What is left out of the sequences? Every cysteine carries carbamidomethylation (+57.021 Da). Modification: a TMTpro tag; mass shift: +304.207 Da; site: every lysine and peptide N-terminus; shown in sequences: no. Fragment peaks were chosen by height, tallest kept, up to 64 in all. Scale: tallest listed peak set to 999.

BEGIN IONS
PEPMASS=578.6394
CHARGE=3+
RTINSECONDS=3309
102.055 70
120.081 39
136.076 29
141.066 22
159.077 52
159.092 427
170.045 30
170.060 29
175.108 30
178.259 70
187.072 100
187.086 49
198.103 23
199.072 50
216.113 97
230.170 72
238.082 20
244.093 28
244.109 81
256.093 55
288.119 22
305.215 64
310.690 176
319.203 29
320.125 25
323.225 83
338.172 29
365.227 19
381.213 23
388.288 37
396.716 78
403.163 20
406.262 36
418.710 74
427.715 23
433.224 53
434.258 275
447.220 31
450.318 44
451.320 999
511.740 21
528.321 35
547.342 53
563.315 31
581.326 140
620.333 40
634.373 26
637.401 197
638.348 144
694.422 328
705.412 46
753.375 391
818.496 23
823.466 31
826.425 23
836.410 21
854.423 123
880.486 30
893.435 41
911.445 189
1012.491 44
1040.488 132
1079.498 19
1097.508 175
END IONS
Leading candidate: EFGDTGEGWK 0.99
Modifications: only the fixed ones; Molecular formula: C66[13C]14H118N14[15N]4O24; Calculated monoisotopic mass: 1732.8917 Da; Precursor mass error: +2.7 ppm; Explained intensity: 80%; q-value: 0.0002; Protein match: Nucleobindin-1 (Nucb1, Q02819); Species: Mus musculus; Neutral mass: 1732.896 Da; Residues whose order the peaks leave open: none
Fragment ions:
451.320,y1
637.401,y2
319.203,y2 2+
694.422,y3
823.466,y4
880.486,y5
434.258,b1
581.326,b2
638.348,b3
753.375,b4
854.423,b5
911.445,b6
1040.488,b7
1097.508,b8
310.690,y2-NH3 2+
563.315,b2-H2O
620.333,b3-H2O
836.410,b5-H2O
893.435,b6-H2O
1079.498,b8-H2O
406.262,a1
826.425,a5
1012.491,a7
141.066,internal TG-H2O
159.077,internal TG
187.072,internal GE
216.113,internal GW-CO
244.093,internal GEG
244.109,internal GW
288.119,internal TGE
320.125,internal FGD
102.055,immonium E
120.081,immonium F
159.092,immonium W
305.215,intact tag

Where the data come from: Taxonomy: Mus musculus. Conditions of this sample: material: heart. The proteins underwent trypsin digestion. For these measurements the instrument was Orbitrap Fusion Lumos and fragmentation was done by HCD.